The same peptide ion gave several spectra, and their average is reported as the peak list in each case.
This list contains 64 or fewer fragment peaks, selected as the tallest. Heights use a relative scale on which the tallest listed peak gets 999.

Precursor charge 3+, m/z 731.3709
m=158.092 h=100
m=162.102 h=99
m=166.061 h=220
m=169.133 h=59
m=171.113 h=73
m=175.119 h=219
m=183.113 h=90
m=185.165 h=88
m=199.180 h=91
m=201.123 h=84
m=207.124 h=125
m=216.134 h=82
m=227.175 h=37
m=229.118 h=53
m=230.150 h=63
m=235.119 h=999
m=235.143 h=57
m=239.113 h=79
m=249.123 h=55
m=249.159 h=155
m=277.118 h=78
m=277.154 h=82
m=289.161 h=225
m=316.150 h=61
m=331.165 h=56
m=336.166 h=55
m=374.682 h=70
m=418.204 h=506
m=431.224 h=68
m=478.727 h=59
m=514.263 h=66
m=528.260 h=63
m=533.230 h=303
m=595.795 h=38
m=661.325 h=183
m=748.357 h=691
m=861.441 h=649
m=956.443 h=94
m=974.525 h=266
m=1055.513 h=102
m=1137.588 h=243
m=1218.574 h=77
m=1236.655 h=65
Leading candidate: PHTKFESEVYILSKDEGGR (99%)
PTMs: none | Matched intensity: 90%
Explained peaks:
m/z 235.119: b2+
m/z 748.357: y7+
m/z 861.441: y8+
m/z 418.204: y4+
m/z 533.230: y5+
m/z 974.525: y9+
m/z 1137.588: y10+
m/z 289.161: y3+
m/z 175.119: y1+
m/z 661.325: y6+
m/z 249.159: int. YI-CO
m/z 207.124: a2+
m/z 1055.513: b9+
m/z 158.092: y1-NH3+
m/z 956.443: b8+
m/z 199.180: int. IL-CO
m/z 183.113: int. LS-H2O
m/z 201.123: int. LS
m/z 216.134: int. SK
m/z 277.154: int. YI
m/z 239.113: int. HT
m/z 277.118: int. FE
m/z 1218.574: b10+
m/z 374.682: y7++
m/z 431.224: y8++
m/z 1236.655: y11+
m/z 528.260: b9++
m/z 230.150: int. TK
m/z 316.150: int. SEV
m/z 478.727: b8++
m/z 331.165: y6++
m/z 336.166: b3+
m/z 249.123: int. FE-CO
m/z 229.118: int. EV
m/z 227.175: int. IL

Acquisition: Derived from Escherichia coli. The experiment used HCD for fragmentation.